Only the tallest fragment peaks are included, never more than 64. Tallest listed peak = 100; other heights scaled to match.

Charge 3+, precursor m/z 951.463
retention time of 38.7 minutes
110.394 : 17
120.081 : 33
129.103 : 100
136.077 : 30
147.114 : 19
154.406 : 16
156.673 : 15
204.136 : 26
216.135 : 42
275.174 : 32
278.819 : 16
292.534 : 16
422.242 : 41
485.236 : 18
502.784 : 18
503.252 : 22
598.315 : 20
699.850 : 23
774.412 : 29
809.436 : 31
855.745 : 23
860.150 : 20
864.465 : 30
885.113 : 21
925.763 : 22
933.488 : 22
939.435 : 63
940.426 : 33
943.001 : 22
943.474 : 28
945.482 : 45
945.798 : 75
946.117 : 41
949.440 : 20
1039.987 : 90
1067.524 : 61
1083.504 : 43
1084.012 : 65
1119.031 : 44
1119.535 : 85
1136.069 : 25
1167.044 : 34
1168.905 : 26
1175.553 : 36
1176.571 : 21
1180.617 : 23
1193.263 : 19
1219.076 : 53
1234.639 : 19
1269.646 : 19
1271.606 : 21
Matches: {"EASKSIASPGESYFSMIKGMDDVFAGK": "99%"}
Molecular formula: C125H194N30O42S2
Monoisotopic mass: 2851.3408 Da
Matched intensity: 65%
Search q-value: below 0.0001
Protein's organism: Acididesulfobacillus acetoxydans
Residues the ladder does not order: E1-K4, P9-F14, S15-M16, G19-V23
Fragment assignments:
* 129.103 = y1-H2O
* 1039.987 = y19(2+)
* 1119.535 = y21(2+) iso1
* 945.798 = precursor-NH3(3+)
* 1084.012 = y20(2+) iso1
* 939.435 = y9
* 1067.524 = y10
* 1219.076 = y23(2+)
* 1119.031 = y21(2+)
* 1083.504 = y20(2+)
* 216.135 = int SK
* 422.242 = y4
* 1175.553 = y22(2+)
* 1167.044 = y22-NH3(2+)
* 120.081 = immonium F
* 275.174 = y3
* 136.077 = immonium Y
* 774.412 = b8
* 204.136 = y2
* 1180.617 = y11
* 699.850 = y13(2+)
* 503.252 = b5
* 598.315 = b6-H2O
* 147.114 = y1
* 485.236 = b5-H2O

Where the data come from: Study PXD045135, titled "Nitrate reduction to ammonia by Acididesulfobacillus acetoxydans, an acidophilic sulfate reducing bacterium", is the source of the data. The origin of the sample is Acididesulfobacillus acetoxydans. Conditions of this sample: strain: DSM 29876; material: cells; medium: anoxic basal medium with glycerol and yeast extract; time: mid-exponential phase; treatment: nitrate as electron acceptor (20 mM nitrate). The proteins underwent trypsin digestion. Tandem mass spectra were obtained on Orbitrap Exploris 480 by means of HCD fragmentation.